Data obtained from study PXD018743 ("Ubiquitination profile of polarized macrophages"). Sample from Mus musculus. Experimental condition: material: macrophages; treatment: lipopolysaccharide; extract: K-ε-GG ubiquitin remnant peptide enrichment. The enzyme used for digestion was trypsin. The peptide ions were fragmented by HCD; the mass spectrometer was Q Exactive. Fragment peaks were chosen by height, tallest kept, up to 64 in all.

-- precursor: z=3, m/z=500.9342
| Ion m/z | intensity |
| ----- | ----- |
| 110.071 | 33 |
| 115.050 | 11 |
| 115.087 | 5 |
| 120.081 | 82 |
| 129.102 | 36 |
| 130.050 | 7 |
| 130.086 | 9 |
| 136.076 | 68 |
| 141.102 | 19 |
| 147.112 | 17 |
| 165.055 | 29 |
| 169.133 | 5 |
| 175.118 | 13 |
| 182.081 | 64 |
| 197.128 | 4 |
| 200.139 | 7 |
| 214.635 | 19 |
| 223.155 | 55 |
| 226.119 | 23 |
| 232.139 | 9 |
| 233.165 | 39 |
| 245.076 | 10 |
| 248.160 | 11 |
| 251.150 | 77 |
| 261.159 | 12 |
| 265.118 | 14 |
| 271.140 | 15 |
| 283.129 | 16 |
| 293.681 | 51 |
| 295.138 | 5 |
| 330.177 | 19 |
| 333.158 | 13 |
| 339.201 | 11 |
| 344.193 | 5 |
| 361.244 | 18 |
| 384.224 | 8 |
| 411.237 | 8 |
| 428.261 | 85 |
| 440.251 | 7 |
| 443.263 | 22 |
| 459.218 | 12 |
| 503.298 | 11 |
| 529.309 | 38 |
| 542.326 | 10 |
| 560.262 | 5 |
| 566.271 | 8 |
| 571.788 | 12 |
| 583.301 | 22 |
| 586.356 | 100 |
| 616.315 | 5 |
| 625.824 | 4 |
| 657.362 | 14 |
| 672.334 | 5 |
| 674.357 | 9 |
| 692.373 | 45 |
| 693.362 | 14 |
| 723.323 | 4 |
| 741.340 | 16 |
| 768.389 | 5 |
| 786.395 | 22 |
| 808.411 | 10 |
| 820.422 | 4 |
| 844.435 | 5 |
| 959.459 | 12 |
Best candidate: SK[GG]LVDEEPQLTK
ID confidence: secure, 99%
Modifications: a diglycine remnant of ubiquitin on K2 | Mass error: -1.6 ppm | Share of listed intensity explained: 27% | Observed mass: 1499.781 Da | Residues the ladder does not order: S1-K2, P8-Q9
Assigned peaks:
147.112: y1
248.160: y2
361.244: y3
586.356: y5
293.681: y5^2
844.435: y7
959.459: y8
330.177: b2
443.263: b3
542.326: b4
657.362: b5
786.395: b6
129.102: y1-H2O
130.086: y1-NH3
768.389: b6-H2O
339.201: int. PQL
440.251: int. PQLT